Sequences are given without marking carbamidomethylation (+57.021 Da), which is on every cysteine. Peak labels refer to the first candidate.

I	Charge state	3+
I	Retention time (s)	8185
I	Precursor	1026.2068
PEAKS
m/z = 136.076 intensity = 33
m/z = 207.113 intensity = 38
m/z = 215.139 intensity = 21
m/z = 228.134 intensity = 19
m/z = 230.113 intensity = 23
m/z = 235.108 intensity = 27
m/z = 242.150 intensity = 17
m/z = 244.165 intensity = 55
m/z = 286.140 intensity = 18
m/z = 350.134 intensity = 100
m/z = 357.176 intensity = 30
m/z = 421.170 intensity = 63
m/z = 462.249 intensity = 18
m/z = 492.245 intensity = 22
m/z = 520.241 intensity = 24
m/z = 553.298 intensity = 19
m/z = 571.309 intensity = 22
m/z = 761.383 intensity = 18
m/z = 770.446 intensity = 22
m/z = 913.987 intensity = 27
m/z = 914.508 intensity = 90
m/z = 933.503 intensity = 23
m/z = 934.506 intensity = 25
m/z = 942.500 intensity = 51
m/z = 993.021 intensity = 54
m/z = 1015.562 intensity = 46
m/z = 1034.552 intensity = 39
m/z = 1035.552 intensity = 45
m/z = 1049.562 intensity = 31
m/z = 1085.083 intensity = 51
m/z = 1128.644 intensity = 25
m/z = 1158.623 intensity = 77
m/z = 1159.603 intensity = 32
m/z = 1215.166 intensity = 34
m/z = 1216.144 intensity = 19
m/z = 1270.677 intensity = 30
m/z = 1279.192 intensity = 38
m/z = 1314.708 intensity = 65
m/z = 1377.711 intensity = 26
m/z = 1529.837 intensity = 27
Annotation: y4 462.249 | y8 914.508 | y9 1015.562 | y10 1128.644 | y12 1314.708 | y14 1529.837 | y17(2+) 913.987 | y18(2+) 942.500 | y19(2+) 993.021 | y20(2+) 1049.562 | y21(2+) 1085.083 | y22(2+) 1158.623 | y23(2+) 1215.166 | y24(2+) 1279.192 | b2 235.108 | b3 350.134 | b4 421.170 | b5 520.241 | b7 761.383 | y24-NH3(2+) 1270.677 | b27-NH3(2+) 1377.711 | a2 207.113 | a5 492.245 | internal LT 215.139 | internal VQ 228.134 | internal QL 242.150 | internal DAV 286.140 | imm. Y 136.076
Peptide: AYDAVQLFALTGPAESKGEITPELLGVMR (near certain, 99%)
PTMs: none; Formula: C138H222N34O43S; Share of listed intensity explained: 75%; Backbone bonds with an ion: 17 of 28; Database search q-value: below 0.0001; Organism: Mus musculus; Precursor neutral mass: 3075.599 Da; Order not fixed by the main ion series: A1-Y2, P13-E15, S16-K17, G18-E19, P22-L25, G26-R29
Another precursor seems to contribute: EITQVQSLIQDTNDINDITYADLNLPK [z=3] - y2 244.165 | b5 571.309 | y7 770.446 | y8 933.503 | y9 1034.552

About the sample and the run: Material from Mus musculus was analysed. The sample: genotype: wild type; material: forebrain; extract: integral membrane fraction (carbonate-extracted); time: adult. The proteins were cleaved with trypsin.